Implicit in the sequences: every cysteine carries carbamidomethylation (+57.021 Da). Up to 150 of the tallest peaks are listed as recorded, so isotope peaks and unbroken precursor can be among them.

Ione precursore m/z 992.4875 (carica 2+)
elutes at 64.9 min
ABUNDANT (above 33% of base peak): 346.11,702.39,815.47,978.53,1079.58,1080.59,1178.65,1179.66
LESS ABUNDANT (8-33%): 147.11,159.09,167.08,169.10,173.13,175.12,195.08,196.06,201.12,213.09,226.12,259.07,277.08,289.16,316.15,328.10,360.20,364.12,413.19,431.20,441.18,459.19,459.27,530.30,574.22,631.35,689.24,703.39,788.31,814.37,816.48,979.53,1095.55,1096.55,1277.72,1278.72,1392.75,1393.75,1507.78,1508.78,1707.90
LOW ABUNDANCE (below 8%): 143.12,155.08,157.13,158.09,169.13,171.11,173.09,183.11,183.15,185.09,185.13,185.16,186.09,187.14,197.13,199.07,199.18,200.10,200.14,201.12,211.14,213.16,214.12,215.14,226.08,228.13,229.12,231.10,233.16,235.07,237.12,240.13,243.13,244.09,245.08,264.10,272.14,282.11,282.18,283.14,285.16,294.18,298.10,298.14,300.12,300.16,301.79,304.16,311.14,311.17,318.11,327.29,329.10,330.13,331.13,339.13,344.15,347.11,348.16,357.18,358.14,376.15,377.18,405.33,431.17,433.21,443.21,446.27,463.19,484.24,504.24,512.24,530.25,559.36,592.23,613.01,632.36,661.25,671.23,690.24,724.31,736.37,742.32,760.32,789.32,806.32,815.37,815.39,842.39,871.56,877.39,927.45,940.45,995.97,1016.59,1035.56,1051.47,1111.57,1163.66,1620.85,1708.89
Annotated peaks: 175.12 = y1 +R, 289.16 = y2 +N, 360.20 = y3 +A, 459.27 = y4 +V, 530.30 = y5 +A, 631.35 = y6 +T, 702.39 = y7 +A, 815.47 = y8 +I, 978.53 = y9 +Y, 1079.58 = y10 +T, 1178.65 = y11 +V, 1277.72 = y12 +V, 1392.75 = y13 +D, 1507.78 = y14 +D, 1620.85 = y15 +L, 1707.90 = y16 +S, 277.08 = b2 +EM(+15.99), 364.12 = b3 +S, 592.23 = b5 +LD, 806.32 = b7 +DV, 158.09 = y1-NH3, 272.14 = y2-NH3, 213.09 = b2-CH4SO, 259.07 = b2-H2O, 300.12 = b3-CH4SO, 346.11 = b3-H2O, 459.19 = b4-H2O, 574.22 = b5-H2O, 689.24 = b6-H2O, 788.31 = b7-H2O, 143.12 = int(AV-CO), 155.08 = int(AT-H2O), 157.13 = int(IA-CO), 171.11 = int(AV), 173.09 = int(AT), 173.13 = int(SL-CO), 183.11 = int(SL-H2O), 185.13 = int(IA), 186.09 = int(AN), 201.12 = int(SL), 229.12 = int(LD), 235.07 = int(M(+15.99)S), 285.16 = int(VAN), 298.14 = int(SLD-H2O), 316.15 = int(SLD), 330.13 = int(DDV), 344.15 = int(LDD), 348.16 = int(M(+15.99)SL), 443.21 = int(LDDV), 463.19 = int(M(+15.99)SLD), 347.11 = b3-H2O 13C, 632.36 = y6 13C, 690.24 = b6-H2O 13C, 703.39 = y7 13C, 789.32 = b7-H2O 13C, 816.48 = y8 13C, 979.53 = y9 13C, 1080.59 = y10 13C, 1179.66 = y11 13C, 1278.72 = y12 13C, 1393.75 = y13 13C, 1508.78 = y14 13C, 1708.89 = y16 13C
Proposed sequence: EM(+15.99)SLDDVVTYIATAVANR (0.99)
PTMs: oxidation on M2 | Formula: C84H138N22O31S | Calculated monoisotopic mass: 1982.9619 Da | Intensity explained: 71% | Neutral mass: 1982.960 Da | Residues whose order the peaks leave open: E1-M2

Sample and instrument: The digesting enzyme was trypsin. The spectra come from Q Exactive, and fragmentation was by HCD.